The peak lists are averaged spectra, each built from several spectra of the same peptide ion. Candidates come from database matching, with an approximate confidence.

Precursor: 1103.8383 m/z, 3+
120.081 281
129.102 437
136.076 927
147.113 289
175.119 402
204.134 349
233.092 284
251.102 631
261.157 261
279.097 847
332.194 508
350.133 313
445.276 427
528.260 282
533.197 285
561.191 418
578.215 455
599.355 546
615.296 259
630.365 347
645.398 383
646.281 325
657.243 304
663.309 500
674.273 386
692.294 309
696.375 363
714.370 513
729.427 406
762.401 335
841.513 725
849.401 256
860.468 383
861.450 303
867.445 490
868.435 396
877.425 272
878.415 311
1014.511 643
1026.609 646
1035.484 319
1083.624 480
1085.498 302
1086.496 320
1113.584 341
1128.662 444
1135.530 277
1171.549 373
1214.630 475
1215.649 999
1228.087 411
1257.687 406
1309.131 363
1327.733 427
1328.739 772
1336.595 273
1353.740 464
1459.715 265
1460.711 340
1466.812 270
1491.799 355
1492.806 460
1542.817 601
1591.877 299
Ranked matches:
* YDANN[Deamidated]IYLATTYSETQN[Deamidated]MTVFGNNHIANK (prob. 45%)
* YDAN[Deamidated]NIYLATTYSETQN[Deamidated]MTVFGNNHIANK (prob. 40%)
* YDANN[Deamidated]IYLATTYSETQ[Deamidated]NMTVFGNNHIANK (prob. 5%)
* YDAN[Deamidated]NIYLATTYSETQ[Deamidated]NMTVFGNNHIANK (prob. 5%)
Fragment assignments for the leading candidate: F immonium 120.081, y1-H2O 129.102, Y immonium 136.076, y1 147.113, a2 251.102, y2 261.157, b2 279.097, y3 332.194, b3 350.133, y4 445.276, b5-H2O 561.191, b6-H2O 674.273, b6 692.294, y6 696.375, y8 867.445, y8 iso1 868.435, y9 1014.511, y19++ 1085.498, y10 1113.584, y21++ 1171.549, y11 1214.630, y22++ 1228.087, y13 1460.711

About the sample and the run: Material from Escherichia coli was analysed. The peptide ions were fragmented by HCD.